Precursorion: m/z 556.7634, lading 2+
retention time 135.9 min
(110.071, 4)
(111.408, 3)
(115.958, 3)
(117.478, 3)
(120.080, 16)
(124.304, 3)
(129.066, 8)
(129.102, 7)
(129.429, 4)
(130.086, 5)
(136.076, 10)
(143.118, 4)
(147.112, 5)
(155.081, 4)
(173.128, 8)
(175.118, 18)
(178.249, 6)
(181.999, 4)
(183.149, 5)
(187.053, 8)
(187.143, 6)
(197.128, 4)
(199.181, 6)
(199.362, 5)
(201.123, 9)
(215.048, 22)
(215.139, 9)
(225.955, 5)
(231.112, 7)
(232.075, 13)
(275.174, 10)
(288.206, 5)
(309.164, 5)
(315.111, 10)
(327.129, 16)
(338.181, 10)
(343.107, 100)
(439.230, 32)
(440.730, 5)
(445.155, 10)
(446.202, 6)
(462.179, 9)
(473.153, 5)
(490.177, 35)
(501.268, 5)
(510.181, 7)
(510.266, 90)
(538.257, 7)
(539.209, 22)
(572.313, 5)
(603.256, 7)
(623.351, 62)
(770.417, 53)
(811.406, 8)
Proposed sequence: C[Pyro-carbamidomethyl]AQFLATYR (75%); alternatively something else (25%)
Observed mass: 1111.512 Da
Explained peaks:
175.118 → y1
338.181 → y2
439.230 → y3
510.266 → y4
623.351 → y5
770.417 → y6
215.048 → b2
343.107 → b3
490.177 → b4
603.256 → b5
440.730 → y7-H2O^2
473.153 → b4-NH3
187.053 → a2
315.111 → a3
462.179 → a4
120.080 → imm F
136.076 → imm Y

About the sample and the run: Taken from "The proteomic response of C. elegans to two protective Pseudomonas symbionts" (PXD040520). The sample was sourced from Caenorhabditis elegans. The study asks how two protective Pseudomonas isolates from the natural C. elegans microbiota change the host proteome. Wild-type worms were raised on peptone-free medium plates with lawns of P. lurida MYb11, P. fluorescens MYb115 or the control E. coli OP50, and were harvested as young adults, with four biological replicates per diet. Experimental condition: material: whole body; genotype: wild type; treatment: Escherichia coli OP50 (control); time: 12 h post L4 (young adult); medium: peptone-free medium plates. The digesting enzyme was trypsin. Setup: Orbitrap Fusion Lumos, HCD.